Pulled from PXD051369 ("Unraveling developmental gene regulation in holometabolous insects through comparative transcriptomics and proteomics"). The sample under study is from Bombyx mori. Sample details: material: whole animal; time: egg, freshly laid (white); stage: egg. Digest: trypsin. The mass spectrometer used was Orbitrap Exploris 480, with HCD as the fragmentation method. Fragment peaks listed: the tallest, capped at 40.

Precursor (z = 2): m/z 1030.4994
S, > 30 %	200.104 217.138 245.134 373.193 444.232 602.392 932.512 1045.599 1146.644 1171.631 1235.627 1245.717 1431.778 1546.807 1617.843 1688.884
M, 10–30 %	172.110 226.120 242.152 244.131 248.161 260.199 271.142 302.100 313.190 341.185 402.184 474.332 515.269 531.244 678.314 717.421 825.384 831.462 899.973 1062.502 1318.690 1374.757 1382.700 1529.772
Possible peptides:
#1 GEDKTFFPEEVSSM[Oxidation]VLTK: 90%
Chemical formula: C91H142N20O32S | Theoretical neutral mass: 2058.9820 Da | Precursor mass error: +1.1 ppm | Explained intensity: 20% | Bond coverage: 5 of 17 | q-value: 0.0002 | From protein: Heat shock 70 kDa protein cognate 4 (BmHSC70-4, Q8N0P2) | Protein positions: 109-126 | Species: Bombyx mori | Neutral mass: 2058.984 Da
Labelled peaks: 248.161 -> y2, 302.100 -> b3, 531.244 -> b5, 678.314 -> b6, 717.421 -> y7-64, 825.384 -> b7, 1171.631 -> y11-64, 1235.627 -> y11, 1318.690 -> y12-64, 1382.700 -> y12, 1529.772 -> y13